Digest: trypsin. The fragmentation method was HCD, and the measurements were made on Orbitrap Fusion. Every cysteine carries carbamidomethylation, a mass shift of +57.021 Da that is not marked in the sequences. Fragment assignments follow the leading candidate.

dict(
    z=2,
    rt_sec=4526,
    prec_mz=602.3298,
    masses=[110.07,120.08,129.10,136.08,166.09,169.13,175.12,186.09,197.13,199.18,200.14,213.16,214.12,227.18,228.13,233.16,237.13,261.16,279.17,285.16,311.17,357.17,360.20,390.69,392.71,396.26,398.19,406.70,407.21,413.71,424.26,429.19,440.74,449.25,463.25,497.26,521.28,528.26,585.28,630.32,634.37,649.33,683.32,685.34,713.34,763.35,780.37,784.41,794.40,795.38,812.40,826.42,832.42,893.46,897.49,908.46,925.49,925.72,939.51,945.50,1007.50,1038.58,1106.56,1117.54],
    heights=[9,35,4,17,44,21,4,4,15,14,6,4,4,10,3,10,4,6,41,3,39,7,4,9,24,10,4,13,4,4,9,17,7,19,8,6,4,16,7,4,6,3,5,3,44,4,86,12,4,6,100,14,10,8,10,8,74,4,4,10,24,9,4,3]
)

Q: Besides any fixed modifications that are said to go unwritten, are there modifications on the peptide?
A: The answer is no.

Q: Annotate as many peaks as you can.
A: 166.09 y1 +F | 279.17 y2 +L | 429.19 b3 +YQH | 528.26 b4 +V | 585.28 b5 +G | 713.34 b6 +Q | 357.17 b6²⁺ | 812.40 b7 +V | 406.70 b7²⁺ | 925.49 b8 +L | 463.25 b8²⁺ | 1038.58 b9 +L | 261.16 y2-H2O | 794.40 b7-H2O | 795.38 b7-NH3 | 398.19 b7-NH3²⁺ | 908.46 b8-NH3 | 685.34 a6 | 784.41 a7 | 897.49 a8 | 186.09 GQ internal | 199.18 LL-CO internal | 200.14 QV-CO internal | 213.16 VL internal | 227.18 LL internal | 228.13 QV internal | 237.13 HV internal | 285.16 VGQ internal | 110.07 imm H | 120.08 imm F | 136.08 imm Y

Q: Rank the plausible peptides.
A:
- YQHVGQVLLF - almost certain

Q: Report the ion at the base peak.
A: The m/z 812.40 peak is b7, meaning the first 7 residues (YQHVGQV), charge 1+.